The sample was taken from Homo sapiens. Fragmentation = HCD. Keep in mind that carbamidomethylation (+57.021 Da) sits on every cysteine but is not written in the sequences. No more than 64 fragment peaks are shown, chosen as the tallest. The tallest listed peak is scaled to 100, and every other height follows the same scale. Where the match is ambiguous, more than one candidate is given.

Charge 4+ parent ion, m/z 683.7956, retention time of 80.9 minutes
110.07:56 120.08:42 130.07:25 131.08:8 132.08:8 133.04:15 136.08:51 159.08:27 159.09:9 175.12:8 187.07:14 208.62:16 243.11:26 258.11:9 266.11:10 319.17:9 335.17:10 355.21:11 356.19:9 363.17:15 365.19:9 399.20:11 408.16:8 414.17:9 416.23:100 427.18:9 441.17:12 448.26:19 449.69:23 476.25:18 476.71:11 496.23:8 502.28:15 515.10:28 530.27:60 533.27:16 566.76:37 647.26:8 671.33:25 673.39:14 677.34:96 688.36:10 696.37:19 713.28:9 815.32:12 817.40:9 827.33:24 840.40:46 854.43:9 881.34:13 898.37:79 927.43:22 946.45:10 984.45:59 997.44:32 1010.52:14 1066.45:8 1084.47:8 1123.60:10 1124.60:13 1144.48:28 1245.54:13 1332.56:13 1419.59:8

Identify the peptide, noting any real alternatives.
#1 INHMCGNAVSAGTSSTCGSYFNPGSR 99%

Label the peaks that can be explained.
immonium H 110.07
immonium F 120.08
SA-CO internal 131.08
immonium C(cam) 133.04
immonium Y 136.08
SA internal 159.08
y1 175.12
y4++ 208.62
GNA internal 243.11
y3 319.17
b3 365.19
y4-NH3 399.20
b7++ 414.17
y4 416.23
b8-NH3++ 441.17
b8++ 449.69
b4 496.23
y5 530.27
y6 677.34
b6 713.28
b7 827.33
y7 840.40
b8-NH3 881.34
b8 898.37
y8 927.43
y9 984.45
b9 997.44
b10-H2O 1066.45
b10 1084.47
y10 1144.48
y11 1245.54
y12 1332.56
y13 1419.59

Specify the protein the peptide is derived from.
Pancreatic alpha-amylase (AMY2A, P04746), residues 114 to 139; the same sequence is also encoded elsewhere (other genes: 3).

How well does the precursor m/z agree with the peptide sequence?
Calc. m/z 683.7957, error -0.2 ppm.